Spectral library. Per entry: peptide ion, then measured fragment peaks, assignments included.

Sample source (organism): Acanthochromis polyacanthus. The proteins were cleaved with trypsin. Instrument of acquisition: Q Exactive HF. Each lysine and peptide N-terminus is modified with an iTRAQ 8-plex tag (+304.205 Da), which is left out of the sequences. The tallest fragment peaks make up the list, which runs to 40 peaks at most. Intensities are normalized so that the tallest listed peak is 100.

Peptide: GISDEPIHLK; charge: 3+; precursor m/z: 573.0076
102.0553	8	immonium E
110.0715	100	immonium H
136.0755	21	?
139.0868	11	?
141.1034	10	?
143.0996	15	?
145.1103	13	?
147.1078	16	?
149.1166	8	?
157.0970	7	?
159.1035	7	?
160.0879	6	?
161.1104	15	?
162.0943	6	?
163.0979	11	?
165.1173	9	?
166.1015	7	?
175.1192	16	?
183.1491	5	?
201.1831	44	?
203.1839	9	?
205.1903	16	?
219.1938	33	?
221.1941	6	?
223.1554	6	?
223.2007	9	?
251.1492	8	?
305.2105	15	intact tag
322.2365	5	?
362.2317	8	b1
368.2224	7	?
404.2785	8	?
418.2953	9	?
451.3154	36	y1
475.3152	6	b2
564.3992	19	y2
677.3745	16	b4
701.4581	6	y3
806.4163	19	b5
1016.5641	8	?
Match probability: 99%

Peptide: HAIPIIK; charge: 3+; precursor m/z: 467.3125
100.1125	21	?
110.0716	100	immonium H
130.0658	12	?
136.0757	20	?
139.0865	27	?
141.0914	13	?
141.1037	18	?
143.0999	45	?
145.1100	35	?
147.1076	33	?
149.1168	23	?
153.1087	26	?
157.0971	19	?
159.0918	30	?
160.0876	27	?
161.1106	26	?
162.0949	20	?
163.0982	26	?
166.1020	13	?
175.1189	59	?
183.1492	81	?
201.1831	90	?
203.1837	14	?
205.1902	43	?
211.1441	35	?
219.1936	68	?
221.1938	12	?
221.6379	40	b1++
223.2010	24	?
257.1570	19	b2++
305.2098	39	intact tag
323.2200	13	?
414.2737	17	a1
442.2697	54	b1
451.3151	72	y1
452.3265	12	?
513.3076	51	b2
552.3616	12	?
564.4000	55	y2
626.3888	16	b3
Match probability: 95%

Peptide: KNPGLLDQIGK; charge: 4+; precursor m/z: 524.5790
101.0713	13	immonium Q
110.0715	8	?
133.0607	7	?
139.0864	9	?
141.1019	7	?
143.1000	14	?
145.1096	16	?
147.1075	11	?
149.1163	10	?
155.0809	6	?
157.0970	3	?
161.1108	5	?
197.1284	5	?
201.1830	48	?
203.1837	10	?
205.1897	17	?
219.1937	40	?
221.1939	6	?
223.2009	16	?
227.1216	2	?
229.1185	5	?
244.0924	10	?
268.1646	6	internal-PGL
290.1528	6	?
304.2993	3	?
305.2097	13	intact tag
312.1556	3	?
426.2786	9	b2++
451.3141	15	y1
496.2781	9	?
503.3176	13	b4++
507.3382	7	?
508.3366	100	y2
559.8560	6	b5++
621.4226	12	y3
624.3358	5	?
633.3718	2	?
673.9102	5	b7++
737.5013	6	b1
851.5442	8	b2
Match probability: 99%